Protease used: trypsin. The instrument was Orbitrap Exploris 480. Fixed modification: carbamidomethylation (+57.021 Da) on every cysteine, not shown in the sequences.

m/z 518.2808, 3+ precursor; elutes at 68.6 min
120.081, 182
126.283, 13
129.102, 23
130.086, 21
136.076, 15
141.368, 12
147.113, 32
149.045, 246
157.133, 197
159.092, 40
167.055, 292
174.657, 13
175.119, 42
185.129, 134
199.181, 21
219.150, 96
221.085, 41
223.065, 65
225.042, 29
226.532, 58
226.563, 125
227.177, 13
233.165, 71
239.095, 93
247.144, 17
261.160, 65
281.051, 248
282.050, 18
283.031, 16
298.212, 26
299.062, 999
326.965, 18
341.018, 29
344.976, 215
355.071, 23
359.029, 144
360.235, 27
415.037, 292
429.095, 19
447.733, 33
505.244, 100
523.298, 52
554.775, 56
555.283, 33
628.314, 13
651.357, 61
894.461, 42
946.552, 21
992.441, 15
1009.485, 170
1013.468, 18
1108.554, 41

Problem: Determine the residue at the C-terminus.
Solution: It is arginine (R).

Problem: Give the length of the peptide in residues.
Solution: Peptide length = 13 residues.

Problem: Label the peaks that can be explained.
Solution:
* 175.119 = y1+ +R
* 360.235 = y3+ +GK
* 523.298 = y4+ +Y
* 651.357 = y5+ +Q
* 894.461 = y7+ +GW
* 447.733 = y7++
* 1009.485 = y8+ +N[Deamidated]
* 505.244 = y8++
* 1108.554 = y9+ +V
* 554.775 = y9++
* 628.314 = y10++ +F
* 185.129 = b2+ +AL
* 298.212 = b3+ +L
* 157.133 = a2+
* 120.081 = Imm-F
* 136.076 = Imm-Y
* 159.092 = Imm-W

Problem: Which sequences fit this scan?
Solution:
- ALLFVN[Deamidated]GWQYGKR - 99%

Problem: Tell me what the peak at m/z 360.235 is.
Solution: m/z 360.235 is labelled y3+, which refers to the last 3 residues (GKR), charge 1+.